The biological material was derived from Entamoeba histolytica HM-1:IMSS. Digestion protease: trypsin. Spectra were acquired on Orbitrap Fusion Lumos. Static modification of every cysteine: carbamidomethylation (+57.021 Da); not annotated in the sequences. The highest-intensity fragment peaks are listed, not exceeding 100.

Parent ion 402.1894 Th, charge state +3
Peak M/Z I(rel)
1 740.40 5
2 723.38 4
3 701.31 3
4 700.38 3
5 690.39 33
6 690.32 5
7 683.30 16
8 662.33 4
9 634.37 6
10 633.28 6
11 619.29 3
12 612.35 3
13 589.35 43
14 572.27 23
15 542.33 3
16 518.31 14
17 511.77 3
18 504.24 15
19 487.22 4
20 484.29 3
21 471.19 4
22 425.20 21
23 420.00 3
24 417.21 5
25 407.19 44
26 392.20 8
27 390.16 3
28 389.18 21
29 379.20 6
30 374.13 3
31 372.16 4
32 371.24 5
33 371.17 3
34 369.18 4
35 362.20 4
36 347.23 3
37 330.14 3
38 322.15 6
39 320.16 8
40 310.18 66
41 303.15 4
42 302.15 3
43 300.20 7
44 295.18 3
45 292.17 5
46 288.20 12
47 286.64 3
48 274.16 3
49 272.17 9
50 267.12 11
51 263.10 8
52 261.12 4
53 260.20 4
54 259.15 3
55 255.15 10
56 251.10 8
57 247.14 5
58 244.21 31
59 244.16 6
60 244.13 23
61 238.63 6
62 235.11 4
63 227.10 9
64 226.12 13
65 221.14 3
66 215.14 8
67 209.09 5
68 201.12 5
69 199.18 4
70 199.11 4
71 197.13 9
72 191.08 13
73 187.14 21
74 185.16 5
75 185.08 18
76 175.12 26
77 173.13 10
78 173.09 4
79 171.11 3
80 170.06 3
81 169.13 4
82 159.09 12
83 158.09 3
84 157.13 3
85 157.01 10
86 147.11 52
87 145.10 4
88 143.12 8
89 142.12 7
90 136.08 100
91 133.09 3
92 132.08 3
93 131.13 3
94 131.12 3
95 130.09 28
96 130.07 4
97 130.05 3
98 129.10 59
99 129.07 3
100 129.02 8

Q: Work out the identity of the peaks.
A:
136.08  immonium Y
310.18  y(2)
129.10  y(1)-H2O
147.11  y(1)
407.19  b(3)
130.09  y(1)-NH3
244.13  b(2)
572.27  y(4)
389.18  b(3)-H2O
425.20  y(3)
683.30  y(5)-H2O
504.24  b(4)
226.12  b(2)-H2O
227.10  b(2)-NH3
263.10  internal FD
633.28  b(5)
379.20  a(3)
292.17  y(2)-H2O
235.11  internal FD-CO
261.12  internal YP
487.22  b(4)-NH3
390.16  b(3)-NH3
701.31  y(5)
286.64  y(4)++

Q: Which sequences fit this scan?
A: DKYPEFDYK (0.99)
Further peaks fit a co-eluting peptide: ITAFVPR, 2+, precursor 402.24. Ions: y(1) 175.12, b(2) 215.14, y(2) 272.17, y(3) 371.24, y(4) 518.31, y(5) 589.35, y(6) 690.39